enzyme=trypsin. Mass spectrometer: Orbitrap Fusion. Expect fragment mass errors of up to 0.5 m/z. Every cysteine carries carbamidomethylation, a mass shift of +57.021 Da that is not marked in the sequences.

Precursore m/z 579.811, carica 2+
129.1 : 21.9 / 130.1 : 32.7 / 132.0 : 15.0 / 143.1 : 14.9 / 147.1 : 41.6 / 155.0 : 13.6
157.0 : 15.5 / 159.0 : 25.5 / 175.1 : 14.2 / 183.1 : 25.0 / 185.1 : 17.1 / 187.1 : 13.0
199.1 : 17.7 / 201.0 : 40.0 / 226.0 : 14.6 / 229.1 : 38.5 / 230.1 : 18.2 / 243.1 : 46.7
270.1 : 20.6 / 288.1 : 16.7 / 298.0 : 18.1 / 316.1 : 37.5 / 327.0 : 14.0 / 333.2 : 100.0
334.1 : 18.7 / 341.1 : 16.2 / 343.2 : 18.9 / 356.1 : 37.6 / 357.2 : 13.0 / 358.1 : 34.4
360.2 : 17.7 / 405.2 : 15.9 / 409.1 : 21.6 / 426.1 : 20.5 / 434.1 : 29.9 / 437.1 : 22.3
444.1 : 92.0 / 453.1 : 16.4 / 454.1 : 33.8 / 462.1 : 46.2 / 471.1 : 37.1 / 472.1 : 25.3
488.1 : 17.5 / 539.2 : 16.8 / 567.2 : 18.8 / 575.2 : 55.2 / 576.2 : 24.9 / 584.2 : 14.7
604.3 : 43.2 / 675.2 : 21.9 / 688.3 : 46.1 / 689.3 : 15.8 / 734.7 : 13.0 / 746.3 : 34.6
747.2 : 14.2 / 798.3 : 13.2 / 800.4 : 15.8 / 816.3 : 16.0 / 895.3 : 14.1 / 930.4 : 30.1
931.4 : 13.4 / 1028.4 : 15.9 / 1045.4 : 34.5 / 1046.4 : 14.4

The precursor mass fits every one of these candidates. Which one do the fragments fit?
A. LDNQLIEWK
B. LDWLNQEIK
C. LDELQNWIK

(A)
Matched b and y ions stand at 14 for A, 5 for B and 7 for C.

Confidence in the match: 99%
Assignments:
- y1, 147.1
- y2, 333.2
- y3, 462.1
- y4, 575.2
- y4++, 288.1
- y5, 688.3
- y6, 816.3
- y7, 930.4
- y8, 1045.4
- b2, 229.1
- b3, 343.2
- b4, 471.1
- b5, 584.2
- y1-H2O, 129.1
- y2-NH3, 316.1
- b4-H2O, 453.1
- b4-NH3, 454.1
- b5-NH3, 567.2
- a2, 201.0
- a7 or y6-H2O, 798.3
- imm. W, 159.0
- y4 M+1, 576.2
- y5 M+1, 689.3
- y7 M+1, 931.4
- y8 M+1, 1046.4